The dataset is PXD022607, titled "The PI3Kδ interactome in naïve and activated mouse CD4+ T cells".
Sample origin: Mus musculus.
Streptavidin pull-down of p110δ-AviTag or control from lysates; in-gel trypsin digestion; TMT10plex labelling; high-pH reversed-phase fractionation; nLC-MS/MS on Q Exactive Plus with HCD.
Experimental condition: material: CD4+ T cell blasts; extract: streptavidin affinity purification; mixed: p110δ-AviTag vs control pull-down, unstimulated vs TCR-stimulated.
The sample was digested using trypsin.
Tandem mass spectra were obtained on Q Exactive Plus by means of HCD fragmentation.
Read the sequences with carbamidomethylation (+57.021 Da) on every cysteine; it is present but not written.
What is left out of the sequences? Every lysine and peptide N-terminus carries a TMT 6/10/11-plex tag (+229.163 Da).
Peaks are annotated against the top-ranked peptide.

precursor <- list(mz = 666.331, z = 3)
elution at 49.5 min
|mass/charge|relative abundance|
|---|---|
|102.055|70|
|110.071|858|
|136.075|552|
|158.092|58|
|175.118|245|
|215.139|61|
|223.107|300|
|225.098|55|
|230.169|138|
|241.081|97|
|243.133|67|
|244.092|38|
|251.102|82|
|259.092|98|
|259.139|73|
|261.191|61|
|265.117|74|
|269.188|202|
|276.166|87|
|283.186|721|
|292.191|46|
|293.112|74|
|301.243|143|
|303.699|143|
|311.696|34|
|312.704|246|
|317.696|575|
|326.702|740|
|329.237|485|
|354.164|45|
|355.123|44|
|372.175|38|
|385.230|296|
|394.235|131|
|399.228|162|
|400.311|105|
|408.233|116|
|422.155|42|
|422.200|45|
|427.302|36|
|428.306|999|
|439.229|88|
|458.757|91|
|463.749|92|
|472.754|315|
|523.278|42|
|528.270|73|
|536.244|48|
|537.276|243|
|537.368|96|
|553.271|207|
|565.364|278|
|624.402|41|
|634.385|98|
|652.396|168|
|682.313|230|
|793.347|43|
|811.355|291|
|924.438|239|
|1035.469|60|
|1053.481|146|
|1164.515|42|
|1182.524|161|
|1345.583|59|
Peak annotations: 175.118 is y1 +R, 276.166 is y2 +T, 439.229 is y3 +Y, 553.271 is y4 +N, 682.313 is y5 +E, 811.355 is y6 +E, 924.438 is y7 +L, 1053.481 is y8 +E, 1182.524 is y9 +E, 1345.583 is y10 +Y, 329.237 is b1 +V, 428.306 is b2 +V, 565.364 is b3 +H, 283.186 is b3++, 652.396 is b4 +S, 326.702 is b4++, 408.233 is b5++ +Y, 472.754 is b6++ +E, 537.276 is b7++ +E, 158.092 is y1-NH3, 259.139 is y2-NH3, 422.200 is y3-NH3, 536.244 is y4-NH3, 793.347 is y6-H2O, 1035.469 is y8-H2O, 1164.515 is y9-H2O, 634.385 is b4-H2O, 317.696 is b4-H2O++, 399.228 is b5-H2O++, 463.749 is b6-H2O++, 528.270 is b7-H2O++, 301.243 is a1, 400.311 is a2, 537.368 is a3, 624.402 is a4, 215.139 is internal EL-CO, 223.107 is internal SY-CO, 225.098 is internal HS, 241.081 is internal EE-H2O, 243.133 is internal EL, 244.092 is internal EN, 251.102 is internal SY, 259.092 is internal EE, 265.117 is internal YT, 293.112 is internal YE, 354.164 is internal EEL-H2O, 372.175 is internal EEL, 422.155 is internal YEE, 102.055 is immonium E, 110.071 is immonium H, 136.075 is immonium Y, 230.169 is tag ion
Possible identities:
  VVHSYEELEENYTR, 99%
PTMs: only the fixed ones
Formula: C85[13C]4H134N21[15N]O30
Calculated monoisotopic mass: 1995.9741 Da
Intensity explained: 88%
Cleavages seen: 13 of 13
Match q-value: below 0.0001
Measured neutral mass: 1995.971 Da